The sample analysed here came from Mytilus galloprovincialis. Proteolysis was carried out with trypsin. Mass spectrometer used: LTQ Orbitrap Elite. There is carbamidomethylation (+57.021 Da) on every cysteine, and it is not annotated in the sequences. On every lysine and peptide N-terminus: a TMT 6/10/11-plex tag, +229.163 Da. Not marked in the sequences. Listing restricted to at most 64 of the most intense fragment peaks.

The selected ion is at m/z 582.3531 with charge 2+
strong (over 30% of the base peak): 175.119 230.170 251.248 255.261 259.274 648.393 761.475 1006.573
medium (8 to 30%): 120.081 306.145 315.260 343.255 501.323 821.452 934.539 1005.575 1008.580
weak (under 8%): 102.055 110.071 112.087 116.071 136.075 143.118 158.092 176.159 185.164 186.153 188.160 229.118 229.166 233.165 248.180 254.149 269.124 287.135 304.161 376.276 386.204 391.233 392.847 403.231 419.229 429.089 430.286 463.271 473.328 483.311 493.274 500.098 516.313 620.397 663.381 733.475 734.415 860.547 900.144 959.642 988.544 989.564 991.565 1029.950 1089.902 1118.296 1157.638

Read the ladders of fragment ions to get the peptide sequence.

The precursor has m/z 582.3531 and charge 2+, which gives a neutral mass of 1162.692 Da.

y ions in order from the C-terminus, measured from water plus a proton (19.018):
y1 175.119: +156.101 = R
y2 304.161: +129.042 = E
y3 403.231: +99.070 = V
y4 516.313: +113.082 = L/I
y5 663.381: +147.068 = F
y6 734.415: +71.034 = A
y7 821.452: +87.037 = S
From the final y ion to the whole peptide (MH+): 342.25 = L/I with the terminal +229.16

The b ladder begins at 1.007 (a proton) and is read from the N-terminus:
b1 343.255: +342.248 = L/I with the terminal +229.16
b2 430.286: +87.031 = S
b3 501.323: +71.037 = A
b4 648.393: +147.070 = F
b5 761.475: +113.082 = L/I
b6 860.547: +99.072 = V
Remaining mass between the last b ion and MH+ - H2O: 285.14 = a gap that may be E + R, or V + W (this step gives no order)

The peptide comes out as LSAFIVER, calculated mass 1162.691 Da. The ladders do not distinguish L from I.

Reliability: 0.99
Fragment ions:
  102.055 imm E
  112.087 imm R-NH3
  120.081 imm F
  158.092 y1-NH3
  175.119 y1
  230.170 whole tag
  287.135 y2-NH3
  304.161 y2
  306.145 internal-SAF
  315.260 a1
  343.255 b1
  386.204 y3-NH3
  403.231 y3
  419.229 internal-SAFI
  430.286 b2
  473.328 a3
  483.311 b3-H2O
  501.323 b3
  516.313 y4
  620.397 a4
  648.393 b4
  663.381 y5
  734.415 y6
  761.475 b5
  821.452 y7
  860.547 b6